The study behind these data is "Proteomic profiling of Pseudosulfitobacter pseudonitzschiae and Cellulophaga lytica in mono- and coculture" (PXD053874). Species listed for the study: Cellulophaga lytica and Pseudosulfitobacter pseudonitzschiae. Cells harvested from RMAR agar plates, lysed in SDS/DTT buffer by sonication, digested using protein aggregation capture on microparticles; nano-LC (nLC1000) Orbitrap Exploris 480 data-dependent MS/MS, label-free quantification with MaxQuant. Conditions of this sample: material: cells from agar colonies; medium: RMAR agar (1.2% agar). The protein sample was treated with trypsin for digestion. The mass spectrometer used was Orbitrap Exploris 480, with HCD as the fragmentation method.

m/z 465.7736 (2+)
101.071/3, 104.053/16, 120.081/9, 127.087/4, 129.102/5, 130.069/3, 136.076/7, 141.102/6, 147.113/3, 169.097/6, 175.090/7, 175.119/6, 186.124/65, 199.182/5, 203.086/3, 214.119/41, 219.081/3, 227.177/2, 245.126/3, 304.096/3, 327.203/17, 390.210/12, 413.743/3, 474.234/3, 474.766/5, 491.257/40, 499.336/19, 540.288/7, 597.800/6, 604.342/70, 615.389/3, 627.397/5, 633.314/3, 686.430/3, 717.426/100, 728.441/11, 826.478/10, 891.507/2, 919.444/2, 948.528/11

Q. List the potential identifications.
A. NVIITGASR
Estimated confidence: 99%

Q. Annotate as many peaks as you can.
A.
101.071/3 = n/a, 104.053/16 = n/a, 120.081/9 = n/a, 127.087/4 = n/a, 129.102/5 = n/a, 130.069/3 = n/a, 136.076/7 = n/a, 141.102/6 = n/a, 147.113/3 = n/a, 169.097/6 = n/a, 175.090/7 = n/a, 175.119/6 = y1, 186.124/65 = a2, 199.182/5 = int. II-28, 203.086/3 = n/a, 214.119/41 = b2, 219.081/3 = n/a, 227.177/2 = int. II, 245.126/3 = y2-17, 304.096/3 = n/a, 327.203/17 = b3, 390.210/12 = y4, 413.743/3 = n/a, 474.234/3 = y5-17, 474.766/5 = n/a, 491.257/40 = y5, 499.336/19 = n/a, 540.288/7 = n/a, 597.800/6 = n/a, 604.342/70 = y6, 615.389/3 = n/a, 627.397/5 = n/a, 633.314/3 = n/a, 686.430/3 = n/a, 717.426/100 = y7, 728.441/11 = n/a, 826.478/10 = n/a, 891.507/2 = n/a, 919.444/2 = n/a, 948.528/11 = n/a

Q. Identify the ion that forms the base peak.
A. m/z 717.426 = y7; the last 7 residues (IITGASR), charge 1+.

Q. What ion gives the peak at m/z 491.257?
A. The ion observed at m/z 491.257 is y5. It represents the last 5 residues (TGASR), charge 1+.